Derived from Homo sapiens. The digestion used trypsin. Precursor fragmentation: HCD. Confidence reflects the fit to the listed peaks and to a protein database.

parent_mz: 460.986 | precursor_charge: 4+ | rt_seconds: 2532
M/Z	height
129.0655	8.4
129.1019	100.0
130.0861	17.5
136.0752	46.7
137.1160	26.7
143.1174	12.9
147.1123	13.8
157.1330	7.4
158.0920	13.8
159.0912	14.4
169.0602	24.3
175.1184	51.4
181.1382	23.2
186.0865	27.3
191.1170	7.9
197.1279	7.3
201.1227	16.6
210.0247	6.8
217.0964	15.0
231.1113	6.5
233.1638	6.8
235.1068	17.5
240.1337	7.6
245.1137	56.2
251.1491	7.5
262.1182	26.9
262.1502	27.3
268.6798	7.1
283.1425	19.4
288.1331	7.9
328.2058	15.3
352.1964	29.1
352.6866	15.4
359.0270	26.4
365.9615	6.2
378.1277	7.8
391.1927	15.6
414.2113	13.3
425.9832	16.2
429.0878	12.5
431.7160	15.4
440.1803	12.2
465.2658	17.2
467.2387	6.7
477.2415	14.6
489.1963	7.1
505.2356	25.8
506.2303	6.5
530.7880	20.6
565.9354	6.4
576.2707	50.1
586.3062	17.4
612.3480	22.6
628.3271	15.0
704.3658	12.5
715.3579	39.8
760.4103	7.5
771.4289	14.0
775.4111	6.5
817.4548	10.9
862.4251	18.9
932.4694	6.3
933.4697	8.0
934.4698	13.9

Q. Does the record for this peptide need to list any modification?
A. Modifications to report: none.

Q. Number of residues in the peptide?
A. 15 amino acid residues.

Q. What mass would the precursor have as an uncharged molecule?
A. Mass (neutral) 1839.915 Da, computed as (m/z − 1.00728) × 4.

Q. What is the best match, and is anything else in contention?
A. KFDDFQKDLKANESR
P(correct): 99%

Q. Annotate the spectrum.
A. y1 175.1184; y2 262.1502; y4 505.2356; y5 576.2707; y6 704.3658; y6++ 352.6866; y7 817.4548; y8 932.4694; y9++ 530.7880; b3 391.1927; y1-NH3 158.0920; y10-NH3++ 586.3062; b4-NH3 489.1963; internal FDD 378.1277